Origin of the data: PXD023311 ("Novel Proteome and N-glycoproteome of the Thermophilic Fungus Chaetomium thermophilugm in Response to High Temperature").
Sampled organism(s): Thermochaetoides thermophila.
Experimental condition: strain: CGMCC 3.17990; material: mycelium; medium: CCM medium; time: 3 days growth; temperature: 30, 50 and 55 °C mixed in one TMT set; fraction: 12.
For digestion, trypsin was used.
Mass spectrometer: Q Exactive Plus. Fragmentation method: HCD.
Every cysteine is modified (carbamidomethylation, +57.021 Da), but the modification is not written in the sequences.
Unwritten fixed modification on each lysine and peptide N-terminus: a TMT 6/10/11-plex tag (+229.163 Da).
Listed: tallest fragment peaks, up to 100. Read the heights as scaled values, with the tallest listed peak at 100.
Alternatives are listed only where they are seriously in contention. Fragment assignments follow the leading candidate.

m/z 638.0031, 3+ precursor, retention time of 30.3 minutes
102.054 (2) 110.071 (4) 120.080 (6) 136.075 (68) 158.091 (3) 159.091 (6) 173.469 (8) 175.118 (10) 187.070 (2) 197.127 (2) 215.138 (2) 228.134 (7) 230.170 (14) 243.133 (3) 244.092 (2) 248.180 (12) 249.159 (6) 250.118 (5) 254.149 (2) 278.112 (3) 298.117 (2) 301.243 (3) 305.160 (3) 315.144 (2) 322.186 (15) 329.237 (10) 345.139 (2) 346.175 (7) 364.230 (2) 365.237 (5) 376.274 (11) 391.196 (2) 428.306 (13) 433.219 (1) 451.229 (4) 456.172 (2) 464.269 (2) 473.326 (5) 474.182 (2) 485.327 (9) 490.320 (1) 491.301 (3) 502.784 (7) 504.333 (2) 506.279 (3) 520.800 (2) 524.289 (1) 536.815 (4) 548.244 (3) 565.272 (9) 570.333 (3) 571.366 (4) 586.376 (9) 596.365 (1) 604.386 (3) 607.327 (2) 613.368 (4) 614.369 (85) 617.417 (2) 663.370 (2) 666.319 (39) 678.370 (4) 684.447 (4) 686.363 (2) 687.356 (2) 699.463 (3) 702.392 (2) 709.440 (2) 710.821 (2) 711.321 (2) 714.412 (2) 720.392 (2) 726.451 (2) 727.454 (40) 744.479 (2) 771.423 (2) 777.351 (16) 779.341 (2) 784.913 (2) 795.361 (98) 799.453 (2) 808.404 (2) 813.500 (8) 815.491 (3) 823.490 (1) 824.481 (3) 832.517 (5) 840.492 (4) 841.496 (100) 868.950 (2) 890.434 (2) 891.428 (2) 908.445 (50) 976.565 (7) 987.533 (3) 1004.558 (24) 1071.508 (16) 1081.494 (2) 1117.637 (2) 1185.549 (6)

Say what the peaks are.
b6 = 841.50, y6 = 795.36, b4 = 614.37, immonium Y = 136.08, y7 = 908.45, b5 = 727.45, y5 = 666.32, b7 = 1004.56, y8 = 1071.51, y6-18 = 777.35, y2 = 322.19, tag ion = 230.17, b2 = 428.31, y1 = 175.12, b1 = 329.24, b3 = 485.33, y4 = 565.27, a4 = 586.38, a6 = 813.50, a7 = 976.57, int LN = 228.13, immonium F = 120.08, y9 = 1185.55, int NY-28 = 250.12, y3 = 451.23, a5 = 699.46, a1 = 301.24, y2-17 = 305.16, b7-17 = 987.53, y4-17 = 548.24, int EL = 243.13, y1-17 = 158.09, int NY = 278.11, int EL-28 = 215.14, int NE = 244.09, int LNY = 391.20, int ETN = 345.14, y7-18 = 890.43, b5-18 = 709.44, immonium E = 102.05, int ETNE = 474.18, int GE = 187.07, b8 = 1117.64, b4-18 = 596.37, y3-18 = 433.22, b6-18 = 823.49

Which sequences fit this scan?
VVGELNYIETNEFR
Estimated probability: 99%

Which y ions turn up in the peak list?
y1, y2, y3, y4, y5, y6, y7, y8 and y9.

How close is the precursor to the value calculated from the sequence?
The computed m/z is 638.0053; the error is therefore -3.5 ppm.

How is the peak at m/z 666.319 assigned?
Ion y5 is the peak at m/z 666.319: the last 5 residues (TNEFR), charge 1+.

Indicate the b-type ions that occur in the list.
b1, b2, b3, b4, b5, b6, b7 and b8.